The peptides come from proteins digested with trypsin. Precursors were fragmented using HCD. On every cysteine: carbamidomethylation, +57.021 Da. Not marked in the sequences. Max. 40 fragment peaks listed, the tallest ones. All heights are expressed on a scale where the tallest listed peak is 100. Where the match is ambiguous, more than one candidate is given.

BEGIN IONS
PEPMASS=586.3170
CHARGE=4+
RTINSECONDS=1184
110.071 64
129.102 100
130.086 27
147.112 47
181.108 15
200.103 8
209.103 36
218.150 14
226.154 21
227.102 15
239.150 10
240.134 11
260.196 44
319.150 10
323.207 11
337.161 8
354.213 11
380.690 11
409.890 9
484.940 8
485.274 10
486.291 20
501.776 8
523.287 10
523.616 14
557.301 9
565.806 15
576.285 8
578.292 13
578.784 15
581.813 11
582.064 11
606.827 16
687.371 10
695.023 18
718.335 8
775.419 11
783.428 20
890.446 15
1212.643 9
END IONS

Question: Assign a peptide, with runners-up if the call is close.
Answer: HAQKPSQPKQPPKDSTTPEIK
Reliability: near certain, 99%

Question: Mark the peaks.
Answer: y1-H2O at 129.102, imm H at 110.071, y1 at 147.112, y2 at 260.196, b2 at 209.103, y1-NH3 at 130.086, int(KP) at 226.154, y14++ at 783.428, y4 at 486.291, b19+++ at 695.023, y11++ at 606.827, a2 at 181.108, b10++ at 565.806, y8 at 890.446, int(PE) at 227.102, int(PPK) at 323.207, y7 at 775.419, p-NH3++++ at 582.064, int(QKP) at 354.213, p-H2O++++ at 581.813, b7-NH3++ at 380.690, b3-H2O at 319.150, b14+++ at 523.287, b13+++ M+1 at 485.274, y11 at 1212.643, b11+++ at 409.890, b13+++ at 484.940, b9++ at 501.776, b3 at 337.161, int(AQ) at 200.103